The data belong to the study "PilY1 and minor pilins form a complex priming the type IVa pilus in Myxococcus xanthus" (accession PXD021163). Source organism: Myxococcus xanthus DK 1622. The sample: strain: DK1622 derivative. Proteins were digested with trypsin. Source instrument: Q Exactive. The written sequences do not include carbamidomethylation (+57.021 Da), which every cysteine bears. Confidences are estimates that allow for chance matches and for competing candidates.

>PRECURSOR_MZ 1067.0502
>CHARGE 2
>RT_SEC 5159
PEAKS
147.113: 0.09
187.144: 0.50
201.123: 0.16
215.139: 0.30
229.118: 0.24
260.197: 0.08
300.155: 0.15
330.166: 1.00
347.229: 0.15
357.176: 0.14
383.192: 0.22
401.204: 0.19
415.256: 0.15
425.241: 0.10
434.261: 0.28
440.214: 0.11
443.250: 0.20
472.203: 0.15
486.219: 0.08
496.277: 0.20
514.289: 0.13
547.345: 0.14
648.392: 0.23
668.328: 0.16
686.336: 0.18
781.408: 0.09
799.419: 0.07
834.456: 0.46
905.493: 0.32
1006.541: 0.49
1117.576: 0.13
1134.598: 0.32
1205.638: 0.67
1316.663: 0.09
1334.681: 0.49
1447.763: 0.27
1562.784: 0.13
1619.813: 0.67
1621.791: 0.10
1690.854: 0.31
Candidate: TIDLAGDLEAQTAGETLSSLK (confident)
Mods: none | Chemical formula: C90H153N23O36 | Monoisotopic mass: 2132.0849 Da | Intensity explained: 93% | Bond coverage: 18 of 20 | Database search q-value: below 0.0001 | Protein match: Protein arginine N-methyltransferase domain-containing protein (MXAN_4412, Q1D440) | Residues: 343-363 | Organism: Myxococcus xanthus | Precursor neutral mass: 2132.086 Da | Order not shown by the fragments: T1-I2, G14-E15
Annotated peaks: y1 147.113 | y2 260.197 | y3 347.229 | y4 434.261 | y5 547.345 | y6 648.392 | y8 834.456 | y9 905.493 | y10 1006.541 | y11 1134.598 | y12 1205.638 | y13 1334.681 | y14 1447.763 | y15 1562.784 | y16 1619.813 | y17 1690.854 | b2 215.139 | b3 330.166 | b4 443.250 | b5 514.289 | b7 686.336 | b8 799.419 | y11-NH3 1117.576 | y13-H2O 1316.663 | b4-H2O 425.241 | b5-H2O 496.277 | b7-H2O 668.328 | b8-H2O 781.408 | a2 187.144 | a4 415.256 | internal LS 201.123 | internal ID 229.118 | internal DLA 300.155 | internal DLAG 357.176 | internal GETL 401.204